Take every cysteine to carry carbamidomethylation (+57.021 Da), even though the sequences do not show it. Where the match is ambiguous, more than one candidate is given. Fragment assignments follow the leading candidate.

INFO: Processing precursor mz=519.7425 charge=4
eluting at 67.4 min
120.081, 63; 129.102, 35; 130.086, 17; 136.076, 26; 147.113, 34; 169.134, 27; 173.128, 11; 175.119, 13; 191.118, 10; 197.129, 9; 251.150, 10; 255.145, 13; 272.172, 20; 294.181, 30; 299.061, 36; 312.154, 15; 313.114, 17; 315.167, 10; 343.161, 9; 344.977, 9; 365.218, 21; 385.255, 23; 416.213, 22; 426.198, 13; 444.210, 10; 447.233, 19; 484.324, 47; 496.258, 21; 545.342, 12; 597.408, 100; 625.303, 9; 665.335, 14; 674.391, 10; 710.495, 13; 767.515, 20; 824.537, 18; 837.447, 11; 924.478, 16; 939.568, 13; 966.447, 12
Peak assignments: 147.113 (y1), 294.181 (y2), 365.218 (y3), 496.258 (y4), 625.303 (y5), 966.447 (b9), 129.102 (y1-H2O), 130.086 (y1-NH3), 312.154 (int(PVD)), 120.081 (imm(F))
Peptide call: ATLHDGSFHPVDSSEMAFK
Assignment confidence: 0.90
Other contenders: none
Formula: C91H134N24O30S | Monoisotopic mass: 2074.9418 Da | Precursor mass error: -0.5 ppm | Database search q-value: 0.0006 | Neutral mass: 2074.941 Da

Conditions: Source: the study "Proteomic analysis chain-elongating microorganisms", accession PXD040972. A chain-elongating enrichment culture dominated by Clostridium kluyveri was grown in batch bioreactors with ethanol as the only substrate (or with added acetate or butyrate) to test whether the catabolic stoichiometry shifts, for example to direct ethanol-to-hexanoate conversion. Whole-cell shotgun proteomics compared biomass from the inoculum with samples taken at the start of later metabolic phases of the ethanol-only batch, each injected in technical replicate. Experimental condition: organism: Clostridium kluyveri-dominated enrichment culture; material: cell pellet; medium: mineral medium. Digestion protease: trypsin. Instrument: Q Exactive (fragmentation by HCD).